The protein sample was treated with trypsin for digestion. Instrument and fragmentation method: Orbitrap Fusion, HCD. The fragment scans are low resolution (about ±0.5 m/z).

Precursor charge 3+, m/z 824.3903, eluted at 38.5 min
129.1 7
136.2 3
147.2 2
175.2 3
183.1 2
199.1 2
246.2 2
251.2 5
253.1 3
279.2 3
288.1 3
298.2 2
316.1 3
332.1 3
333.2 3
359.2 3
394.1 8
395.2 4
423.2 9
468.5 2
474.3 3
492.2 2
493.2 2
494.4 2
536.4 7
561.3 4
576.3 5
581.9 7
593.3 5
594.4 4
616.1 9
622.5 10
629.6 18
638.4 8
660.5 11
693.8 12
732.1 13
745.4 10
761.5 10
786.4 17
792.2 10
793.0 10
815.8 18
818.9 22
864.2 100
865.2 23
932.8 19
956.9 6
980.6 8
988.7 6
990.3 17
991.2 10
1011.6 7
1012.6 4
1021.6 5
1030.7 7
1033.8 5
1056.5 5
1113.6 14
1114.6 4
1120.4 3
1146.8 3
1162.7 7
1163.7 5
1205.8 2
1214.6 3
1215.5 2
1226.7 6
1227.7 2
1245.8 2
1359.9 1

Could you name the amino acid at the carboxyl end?
Arginine (R).

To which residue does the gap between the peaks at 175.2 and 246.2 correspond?
A gap of 71.0 fits alanine (A), residue mass 71.0.

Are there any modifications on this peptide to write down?
None.

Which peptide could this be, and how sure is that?
DYDVDHPGEADSVLRGGSQVQAR
Conf.: very strong
Other contenders: none

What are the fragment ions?
Imm-Y at 136.2, y1 at 175.2, y2 at 246.2, a2 at 251.2, b2 at 279.2, b3 at 394.1, y10^2+ at 536.4, y12^2+ at 629.6, y19^3+ at 660.5, y21^3+ at 732.1, y7 or b6 at 745.4, y22^3+ at 786.4, y16^2+ at 815.8, y17^2+ or b16^2+ at 864.2, y18^2+ at 932.8, y19^2+ at 990.3, b21^2+ at 1113.6, b11 at 1214.6, b11 isotope at 1215.5

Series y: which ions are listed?
y1, y2, y10, y12, y16, y18, y19, y21 and y22.

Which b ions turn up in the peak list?
b2, b3, b11 and b21.